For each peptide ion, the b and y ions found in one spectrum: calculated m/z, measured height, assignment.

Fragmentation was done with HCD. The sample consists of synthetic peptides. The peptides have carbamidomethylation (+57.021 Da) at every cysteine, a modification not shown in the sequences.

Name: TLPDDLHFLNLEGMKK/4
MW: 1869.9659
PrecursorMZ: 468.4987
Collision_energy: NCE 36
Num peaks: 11
147.113 80 y1
215.139 100 b2
275.208 69 y2
463.270 93 y4
592.312 62 y5
608.829 16 y10²⁺
705.396 19 y6
780.398 14 y13²⁺
819.439 54 y7
932.523 51 y8
1079.592 40 y9

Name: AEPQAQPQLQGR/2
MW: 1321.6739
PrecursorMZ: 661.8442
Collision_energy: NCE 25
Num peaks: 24
175.119 1 y1
201.087 2 b2
232.140 1 y2
298.140 1 b3
349.701 1 y6²⁺
360.199 1 y3
413.730 1 y7²⁺
426.198 1 b4
473.283 1 y4
497.235 2 b5
513.278 1 y9²⁺
561.804 100 y10²⁺
601.342 1 y5
625.294 4 b6
698.394 17 y6
722.347 1 b7
826.453 4 y7
850.405 1 b8
897.490 6 y8
963.489 1 b9
1025.549 1 y9
1091.548 1 b10
1122.601 3 y10
1148.569 1 b11

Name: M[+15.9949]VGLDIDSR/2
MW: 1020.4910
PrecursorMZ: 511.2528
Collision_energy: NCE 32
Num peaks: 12
175.119 2 y1
247.111 22 b2
262.151 48 y2
304.133 12 b3
377.178 7 y3
417.217 1 b4
490.262 18 y4
532.244 2 b5
605.289 24 y5
718.373 10 y6
775.394 100 y7
874.463 11 y8

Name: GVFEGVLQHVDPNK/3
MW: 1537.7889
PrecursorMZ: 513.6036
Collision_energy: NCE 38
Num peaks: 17
131.081 3 y2²⁺
147.113 41 y1
157.097 28 b2
261.156 23 y2
304.166 6 b3
355.185 4 y6²⁺
358.208 100 y3
433.208 6 b4
473.235 15 y4
475.756 9 y8²⁺
553.801 12 y10²⁺
572.304 14 y5
618.323 5 y11²⁺
709.363 21 y6
837.421 6 y7
950.505 15 y8
1106.595 6 y10

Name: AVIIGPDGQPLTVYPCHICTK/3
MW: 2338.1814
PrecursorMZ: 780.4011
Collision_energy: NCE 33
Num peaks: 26
147.113 12 y1
171.113 73 b2
248.160 9 y2
284.197 100 b3
397.281 5 b4
408.191 23 y3
454.302 5 b5
458.212 17 y7²⁺
521.275 8 y4
539.744 8 y8²⁺
639.802 4 y10²⁺
658.334 14 y5
696.344 4 y11²⁺
744.871 32 y12²⁺
818.365 8 y6
837.411 10 y14²⁺
851.462 4 b9
915.418 87 y7
943.450 12 y16²⁺
971.961 23 y17²⁺
1028.503 9 y18²⁺
1078.481 47 y8
1177.549 17 y9
1278.597 20 y10
1391.681 6 y11
1488.734 52 y12

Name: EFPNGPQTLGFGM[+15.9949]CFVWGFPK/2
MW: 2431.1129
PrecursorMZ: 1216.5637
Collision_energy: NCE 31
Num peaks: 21
147.113 5 y1
244.166 100 y2
277.118 14 b2
374.171 3 b3
391.234 14 y3
448.255 46 y4
634.335 66 y5
733.403 15 y6
770.347 4 b7
944.450 13 y16²⁺
972.960 4 y17²⁺
984.479 5 b9
1040.502 11 y8
1041.500 3 b10
1078.508 50 y19²⁺
1188.568 4 b11
1244.559 23 y10
1391.628 5 y11
1392.625 10 b13
1448.649 44 y12
1561.733 9 y13

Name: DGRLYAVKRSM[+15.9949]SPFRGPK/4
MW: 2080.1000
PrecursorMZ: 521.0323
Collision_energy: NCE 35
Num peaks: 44
147.113 86 y1
153.101 3 y4³⁺
165.082 2 b3²⁺
173.056 6 b2
202.124 5 y5³⁺
244.166 29 y2
301.187 17 y3
303.156 9 b5²⁺
329.157 38 b3
338.674 16 b6²⁺
351.208 60 y6²⁺
353.873 6 b9³⁺
382.884 3 b10³⁺
388.208 3 b7²⁺
394.724 10 y7²⁺
431.896 3 b11³⁺
436.240 11 y11³⁺
442.241 50 b4
452.256 10 b8²⁺
457.288 13 y4
460.907 11 b12³⁺
469.263 28 y12³⁺
492.942 20 y13³⁺
530.307 23 b9²⁺
547.296 22 y14³⁺
573.823 5 b10²⁺
584.991 14 y15³⁺
589.809 32 y10²⁺
594.314 28 b15³⁺
604.357 46 y5
605.304 57 b5
613.321 100 b16³⁺
645.672 14 b17³⁺
647.340 9 b11²⁺
653.856 78 y11²⁺
656.032 5 y17³⁺
676.341 87 b6
690.856 7 b12²⁺
701.409 50 y6
703.390 45 y12²⁺
738.909 33 y13²⁺
775.410 16 b7
788.441 13 y7
820.440 6 y14²⁺